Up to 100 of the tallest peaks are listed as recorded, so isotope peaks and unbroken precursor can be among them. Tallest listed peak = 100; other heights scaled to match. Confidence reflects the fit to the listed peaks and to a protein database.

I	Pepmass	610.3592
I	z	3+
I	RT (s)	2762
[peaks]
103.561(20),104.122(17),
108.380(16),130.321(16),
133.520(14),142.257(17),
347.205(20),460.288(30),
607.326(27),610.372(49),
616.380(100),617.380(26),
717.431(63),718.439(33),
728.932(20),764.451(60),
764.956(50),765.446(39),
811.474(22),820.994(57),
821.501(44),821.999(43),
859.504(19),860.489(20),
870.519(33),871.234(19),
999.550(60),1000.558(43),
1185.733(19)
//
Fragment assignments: 347.205 y3+ | 460.288 y4+ | 616.380 y6+ | 717.431 y7+ | 1185.733 y11+ | 728.932 y13++ | 764.451 y14++ | 820.994 y15++ | 870.519 b8+ | 999.550 b9+ | 617.380 y6+ isotope | 718.439 y7+ isotope | 764.956 y14++ isotope | 821.501 y15++ isotope | 821.999 y15++ 2nd isotope | 1000.558 b9+ isotope
Assignment: STLADRILEITGVITAR
Probability correct: 99%
Formula: C79H141N23O26
Calculated mass: 1828.0418 Da
Precursor error: +7.6 ppm
Share of listed intensity explained: 70%
Backbone bonds with an ion: 10 of 16
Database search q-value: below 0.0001
From protein: Elongation factor 4 (lepA, A0A4P6HY67)
Location: 20-36
Measured neutral mass: 1828.056 Da

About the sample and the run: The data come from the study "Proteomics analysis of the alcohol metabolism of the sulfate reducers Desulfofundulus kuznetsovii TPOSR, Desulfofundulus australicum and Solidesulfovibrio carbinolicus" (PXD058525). The sample: material: cells; genotype: wild type; treatment: electron donor: ethanol; dose: 20 mM; medium: sulfate basal medium with cobalt and vitamin B12; time: mid-exponential phase. Enzyme used for proteolysis: trypsin. The instrument was Orbitrap Exploris 480, and the fragmentation method was HCD.